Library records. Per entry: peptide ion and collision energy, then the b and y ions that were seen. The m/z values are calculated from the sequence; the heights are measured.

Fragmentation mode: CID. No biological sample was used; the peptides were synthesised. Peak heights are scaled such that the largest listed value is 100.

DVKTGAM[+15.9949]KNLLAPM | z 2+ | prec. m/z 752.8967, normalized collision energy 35
1258.682	100 b12
629.845	44 b12^2
247.111	40 y2
695.383	26 y13^2
1187.645	25 b11
678.371	17 b13^2
318.148	11 y3
645.849	8 y12^2
594.326	7 b11^2
719.339	7 b7
1074.561	6 b10
1162.596	6 y11
572.304	5 b6
1061.548	5 y10
847.434	4 b8
444.245	3 b4
501.267	3 b5
933.490	3 y8
1004.527	3 y9
343.198	2 b3
467.248	2 y8^2
531.278	2 y10^2
537.784	2 b10^2
544.316	2 y5
786.454	2 y7
961.477	2 b9
360.173	1 b7^2
431.232	1 y4
481.242	1 b9^2
581.802	1 y11^2

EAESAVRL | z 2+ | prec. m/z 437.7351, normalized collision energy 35
288.203	100 y2
387.271	59 y3
545.341	28 y5
458.309	23 y4
372.188	10 b7^2
674.383	8 y6
337.695	6 y6^2
132.102	5 y1
488.199	4 b5
201.087	3 b2
330.130	3 b3
743.368	3 b7
587.267	2 b6
745.420	1 y7

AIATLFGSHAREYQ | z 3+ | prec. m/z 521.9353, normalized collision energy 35
690.339	100 y12^2
654.820	19 y11^2
547.754	12 y9^2
185.128	8 b2
604.296	4 y10^2
474.220	3 y8^2
709.365	3 b13^2
256.166	2 b3
470.297	2 b5
617.366	2 b6

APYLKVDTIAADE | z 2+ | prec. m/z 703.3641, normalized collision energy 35
629.838	100 b12^2
1001.567	67 b9
1072.604	36 b10
1143.641	36 b11
263.087	23 y2
405.162	23 y4
572.324	13 b11^2
619.293	13 y6
787.435	13 b7
961.484	12 y9
573.340	11 b5
536.805	10 b10^2
672.408	10 b6
888.483	9 b8
1074.568	9 y10
334.124	8 y3
667.846	7 y12^2
833.389	7 y8
445.245	6 b4
518.246	6 y5
1237.631	6 y11
332.160	4 b3
1258.668	4 b12
501.287	2 b9^2
734.320	2 y7

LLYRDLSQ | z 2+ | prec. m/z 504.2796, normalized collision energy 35
781.384	100 y6
774.451	46 b6
861.483	46 b7
227.175	29 b2
234.108	24 y2
618.321	9 y5
147.076	8 y1
447.738	8 y7^2
462.219	6 y4
546.340	5 b4
390.239	4 b3
391.196	4 y6^2
661.367	4 b5
894.468	4 y7
347.193	3 y3
431.245	3 b7^2

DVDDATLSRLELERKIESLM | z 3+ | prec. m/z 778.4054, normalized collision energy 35
1060.057	100 y18^2
928.000	48 b16^2
992.521	43 b17^2
945.030	37 y16^2
1092.579	36 b19^2
909.511	33 y15^2
1002.543	30 y17^2
871.458	20 b15^2
858.987	19 y14^2
729.360	13 b13^2
720.396	12 y6
802.445	11 y13^2
559.816	10 y9^2
1036.037	10 b18^2
730.325	9 b7
1118.624	9 y9
516.194	7 b5
807.410	7 b14^2
1215.585	7 b11
438.752	6 y7^2
664.838	6 b12^2
758.929	6 y12^2
330.130	4 b3
445.157	4 b4
617.241	4 b6
1005.540	4 y8
263.142	3 y2
543.775	3 b10^2
608.296	3 b11^2
624.337	3 y10^2
680.879	3 y11^2
973.458	3 b9
350.174	2 y3
479.217	2 y4
487.233	2 b9^2
592.301	2 y5
817.357	2 b8
876.497	2 y7
1086.543	2 b10
1457.712	2 b13
1109.591	1 y19^2
1247.666	1 y10

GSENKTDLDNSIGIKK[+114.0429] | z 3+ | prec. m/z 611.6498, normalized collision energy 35
559.356	100 y4
581.255	30 b11^2
672.440	20 y5
502.335	12 y3
389.251	11 y2
551.317	11 y9^2
537.739	9 b10^2
732.316	8 b7
759.472	7 y6
780.423	7 y13^2
845.400	7 b8
960.427	7 b9
637.797	6 b12^2
844.944	6 y14^2
437.261	5 y7^2
336.724	4 y5^2
494.775	4 y8^2
516.241	4 b5
666.307	4 b13^2
723.402	4 y12^2
1161.502	4 b11
480.717	3 b9^2
659.354	3 y11^2
722.849	3 b14^2
786.897	3 b15^2
873.515	3 y7
261.156	2 y1
380.240	2 y6^2
1074.470	2 b10
388.146	1 b4